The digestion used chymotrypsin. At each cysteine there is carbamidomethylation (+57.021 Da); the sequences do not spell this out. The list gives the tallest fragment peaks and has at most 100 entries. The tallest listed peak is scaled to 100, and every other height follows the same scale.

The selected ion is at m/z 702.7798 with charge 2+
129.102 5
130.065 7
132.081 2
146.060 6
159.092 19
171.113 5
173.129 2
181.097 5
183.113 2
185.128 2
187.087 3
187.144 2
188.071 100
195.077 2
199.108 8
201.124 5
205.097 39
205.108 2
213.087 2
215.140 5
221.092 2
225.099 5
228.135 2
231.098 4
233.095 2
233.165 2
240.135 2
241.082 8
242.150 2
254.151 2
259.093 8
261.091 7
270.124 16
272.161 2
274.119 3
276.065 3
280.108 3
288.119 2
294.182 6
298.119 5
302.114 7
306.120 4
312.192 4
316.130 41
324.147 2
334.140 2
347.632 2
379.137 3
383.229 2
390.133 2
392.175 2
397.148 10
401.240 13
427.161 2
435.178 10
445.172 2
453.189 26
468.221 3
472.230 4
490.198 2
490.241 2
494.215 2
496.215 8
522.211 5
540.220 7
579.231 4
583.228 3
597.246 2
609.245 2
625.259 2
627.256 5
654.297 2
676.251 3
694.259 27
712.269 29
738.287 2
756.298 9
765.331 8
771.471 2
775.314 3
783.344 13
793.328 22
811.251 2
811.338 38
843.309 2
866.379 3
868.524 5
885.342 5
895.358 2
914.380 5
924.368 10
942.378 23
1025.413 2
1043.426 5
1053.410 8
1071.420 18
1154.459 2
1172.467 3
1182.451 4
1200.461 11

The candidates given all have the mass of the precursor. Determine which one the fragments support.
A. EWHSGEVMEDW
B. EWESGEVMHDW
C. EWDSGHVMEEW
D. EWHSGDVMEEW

Answer: D

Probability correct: 99%
Ion assignments: 316.130 b2+ | 205.097 y1+ | 811.338 b7+ | 712.269 b6+ | 453.189 b3+ | 942.378 b8+ | 793.328 b7-H2O+ | 159.092 imm. W | 1071.420 b9+ | 783.344 a7+ | 1200.461 b10+ | 397.148 int. HSGD | 435.178 b3-H2O+ | 924.368 b8-H2O+ | 259.093 int. EE | 241.082 int. EE-H2O | 1053.410 b9-H2O+ | 261.091 int. ME | 540.220 b4+ | 298.119 b2-H2O+ | 225.099 int. HS | 1043.426 a9+ | 522.211 b4-H2O+ | 914.380 a8+ | 1182.451 b10-H2O+ | 231.098 int. EE-CO | 579.231 b5-H2O+ | 1172.467 a10+ | 187.087 y1-H2O+ | 334.140 y2+ | 233.095 int. ME-CO | 390.133 int. MEE | 445.172 y3-H2O+ | 324.147 int. WH | 347.632 b6-H2O++ | 597.246 b5+